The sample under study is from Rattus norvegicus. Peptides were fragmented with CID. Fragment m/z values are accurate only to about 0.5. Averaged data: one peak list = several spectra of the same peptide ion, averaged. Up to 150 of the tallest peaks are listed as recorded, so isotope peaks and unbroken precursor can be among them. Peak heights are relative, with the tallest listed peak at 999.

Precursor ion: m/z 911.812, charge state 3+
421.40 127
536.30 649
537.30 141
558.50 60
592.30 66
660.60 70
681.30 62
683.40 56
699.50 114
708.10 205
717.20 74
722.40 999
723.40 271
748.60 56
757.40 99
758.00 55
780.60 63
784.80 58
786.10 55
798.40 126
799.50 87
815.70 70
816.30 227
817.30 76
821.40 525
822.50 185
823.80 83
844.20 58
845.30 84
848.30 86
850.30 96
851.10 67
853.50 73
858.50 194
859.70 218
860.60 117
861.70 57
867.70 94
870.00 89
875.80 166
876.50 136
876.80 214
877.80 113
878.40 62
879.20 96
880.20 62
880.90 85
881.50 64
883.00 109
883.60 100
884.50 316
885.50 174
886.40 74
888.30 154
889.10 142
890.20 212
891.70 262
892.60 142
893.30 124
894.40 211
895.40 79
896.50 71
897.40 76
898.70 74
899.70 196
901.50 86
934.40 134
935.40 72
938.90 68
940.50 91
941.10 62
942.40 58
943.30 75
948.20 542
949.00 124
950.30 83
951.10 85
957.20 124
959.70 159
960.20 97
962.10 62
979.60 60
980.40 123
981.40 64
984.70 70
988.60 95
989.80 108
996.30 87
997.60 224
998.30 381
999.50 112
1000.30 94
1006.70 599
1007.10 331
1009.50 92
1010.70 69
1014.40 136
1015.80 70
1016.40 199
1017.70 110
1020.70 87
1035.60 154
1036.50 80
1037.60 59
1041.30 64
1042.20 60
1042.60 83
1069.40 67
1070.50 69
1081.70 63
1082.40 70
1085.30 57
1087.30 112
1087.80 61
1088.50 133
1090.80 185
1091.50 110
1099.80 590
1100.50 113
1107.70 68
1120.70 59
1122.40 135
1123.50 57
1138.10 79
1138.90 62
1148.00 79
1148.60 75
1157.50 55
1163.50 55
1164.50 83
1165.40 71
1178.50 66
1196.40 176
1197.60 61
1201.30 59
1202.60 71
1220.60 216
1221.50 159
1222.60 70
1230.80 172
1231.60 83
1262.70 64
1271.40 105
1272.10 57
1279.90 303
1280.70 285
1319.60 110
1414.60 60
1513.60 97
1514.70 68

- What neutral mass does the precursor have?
  2732.414 Da [(m/z − 1.00728) × 3].

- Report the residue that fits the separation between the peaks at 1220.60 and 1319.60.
  Observed 99.00, residue mass 99.07, matched to valine (V).

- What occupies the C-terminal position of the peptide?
  Arginine [R].

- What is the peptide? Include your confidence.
  QDATSTIVSIANNVVGQTLVWDFVR
Estimated confidence: 0.99

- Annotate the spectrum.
  m/z 421.40: y3
m/z 536.30: y4
m/z 722.40: y5
m/z 821.40: y6
m/z 934.40: y7
m/z 1035.60: y8
m/z 1163.50: y9
m/z 1220.60: y10
m/z 1319.60: y11
m/z 859.70: y15^2
m/z 959.70: y17^2
m/z 717.20: b7
m/z 816.30: b8
m/z 1016.40: b10
m/z 1414.60: b14
m/z 708.10: b14^2
m/z 757.40: b15^2
m/z 957.20: b19^2
m/z 1006.70: b20^2
m/z 1099.80: b21^2
m/z 1230.80: b23^2
m/z 1279.90: b24^2
m/z 1202.60: y10-18
m/z 798.40: b8-18
m/z 1070.50: b11-17
m/z 948.20: b19-18^2
m/z 537.30: y4+i
m/z 723.40: y5+i
m/z 817.30: b8+i
m/z 822.50: y6+i
m/z 935.40: y7+i
m/z 1036.50: y8+i
m/z 1221.50: y10+i

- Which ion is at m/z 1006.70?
  That peak, m/z 1006.70, is b20^2: the first 20 residues (QDATSTIVSIANNVVGQTLV), charge 2+.

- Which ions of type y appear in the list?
  y3, y4, y5, y6, y7, y8, y9, y10, y11, y15 and y17.

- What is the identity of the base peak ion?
  The peak at m/z 722.40 is y5: the last 5 residues (WDFVR), charge 1+.

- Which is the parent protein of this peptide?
  Aminopeptidase N (Anpep, P15684), residues 856 to 880.